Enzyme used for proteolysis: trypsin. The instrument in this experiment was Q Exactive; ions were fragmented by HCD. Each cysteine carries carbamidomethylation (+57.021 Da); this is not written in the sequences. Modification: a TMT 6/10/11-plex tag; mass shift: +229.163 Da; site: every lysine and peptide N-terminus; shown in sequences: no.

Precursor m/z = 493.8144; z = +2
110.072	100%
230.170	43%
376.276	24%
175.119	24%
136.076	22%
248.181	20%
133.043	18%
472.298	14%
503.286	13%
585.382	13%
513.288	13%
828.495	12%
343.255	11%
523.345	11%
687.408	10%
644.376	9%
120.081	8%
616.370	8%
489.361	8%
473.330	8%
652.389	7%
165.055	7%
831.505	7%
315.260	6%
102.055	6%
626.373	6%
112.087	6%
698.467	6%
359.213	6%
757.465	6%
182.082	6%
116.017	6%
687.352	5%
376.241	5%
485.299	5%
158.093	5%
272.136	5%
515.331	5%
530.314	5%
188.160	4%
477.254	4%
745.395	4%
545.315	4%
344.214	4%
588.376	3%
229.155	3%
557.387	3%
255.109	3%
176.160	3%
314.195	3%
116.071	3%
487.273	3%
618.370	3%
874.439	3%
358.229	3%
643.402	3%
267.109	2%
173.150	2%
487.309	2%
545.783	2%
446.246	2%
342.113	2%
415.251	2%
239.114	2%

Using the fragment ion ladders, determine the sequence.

Converting the precursor at m/z 493.8144 (2+) to neutral mass gives 985.614 Da.

Beginning at water plus a proton (19.018), read the y ions from the C-terminus:
y1 175.119: +156.101 = R
y? 515.331: +340.212 = an unassigned stretch
y? 644.376: +129.045 = E
Subtract the last y ion from the whole peptide (MH+): 342.25 = L/I with the terminal +229.16

b series, read from the N-terminus, beginning at a proton (1.007):
b1 343.255: +342.248 = L/I with the terminal +229.16
b2 472.298: +129.043 = E
b3 585.382: +113.084 = L/I
b4 698.467: +113.085 = L/I
Remainder from the last b ion to MH+ minus water: 270.14 = a gap that could be N + R

The complement of y 175.119 lies 114.04 from b 698.467: a mass that would fit N, or G + G

From these steps alone: LELL<114.04>R. Each L may be isoleucine.

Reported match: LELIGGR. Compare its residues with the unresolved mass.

- GG: calculated 114.043, observed 114.04
Whole peptide: calculated 985.612 Da, measured 985.614.

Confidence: strong, 95%
Ion assignments:
| m/z | ion |
|---|---|
| 102.055 | imm. E |
| 112.087 | imm. R-17 |
| 158.093 | y1-17 |
| 175.119 | y1 |
| 230.170 | cleaved tag |
| 272.136 | y3-17 |
| 315.260 | a1 |
| 343.255 | b1 |
| 472.298 | b2 |
| 485.299 | p-17(2+) |
| 515.331 | y5 |
| 557.387 | a3 |
| 585.382 | b3 |
| 644.376 | y6 |
| 698.467 | b4 |